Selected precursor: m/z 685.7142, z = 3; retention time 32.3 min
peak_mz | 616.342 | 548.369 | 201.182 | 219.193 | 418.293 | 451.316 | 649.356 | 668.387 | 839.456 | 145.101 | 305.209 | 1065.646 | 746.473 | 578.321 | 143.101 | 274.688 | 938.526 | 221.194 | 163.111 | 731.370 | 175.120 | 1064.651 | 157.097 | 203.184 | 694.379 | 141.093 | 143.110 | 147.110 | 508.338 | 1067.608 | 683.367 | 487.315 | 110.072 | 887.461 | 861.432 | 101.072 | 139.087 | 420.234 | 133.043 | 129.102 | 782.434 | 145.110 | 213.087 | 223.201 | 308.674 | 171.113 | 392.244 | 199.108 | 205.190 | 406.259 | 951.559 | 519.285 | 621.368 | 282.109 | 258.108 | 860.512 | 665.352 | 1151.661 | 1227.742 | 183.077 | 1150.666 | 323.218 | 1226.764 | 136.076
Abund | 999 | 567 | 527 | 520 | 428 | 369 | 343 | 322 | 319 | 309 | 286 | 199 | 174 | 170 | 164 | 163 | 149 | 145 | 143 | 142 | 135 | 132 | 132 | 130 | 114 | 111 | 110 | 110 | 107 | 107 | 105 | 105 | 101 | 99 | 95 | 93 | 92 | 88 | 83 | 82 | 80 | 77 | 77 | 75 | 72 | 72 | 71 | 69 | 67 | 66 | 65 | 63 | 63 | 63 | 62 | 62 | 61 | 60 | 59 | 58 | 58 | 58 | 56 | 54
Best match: [iTRAQ8plex]-SFGSVGVQENPTPK[iTRAQ8plex]
Confidence: almost certain, 99%
Other possibilities: none in contention
Calculated monoisotopic mass: 2054.1258 Da
Precursor mass error: -2.4 ppm
Backbone bonds with an ion: 9 of 13
Observed mass: 2054.121 Da
Stretches of unproven order: F2-S4, Q8-E9, P11-T12
Labelled peaks:
y2+: 548.369
y1+: 451.316
b6+: 839.456
y4+: 746.473
b3-H2O+: 578.321
y2++: 274.688
b7+: 938.526
b4+: 683.367
imm Q: 101.072
b5+: 782.434
b1+: 392.244
y5+: 860.512
b4-H2O+: 665.352

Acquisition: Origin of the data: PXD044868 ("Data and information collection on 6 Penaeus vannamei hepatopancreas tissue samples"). The sample was obtained from Penaeus vannamei. Conditions of this sample: material: hepatopancreas; treatment: white spot syndrome virus infection; time: 12 h post infection. Enzyme used for proteolysis: trypsin. Instrument of acquisition: Q Exactive HF.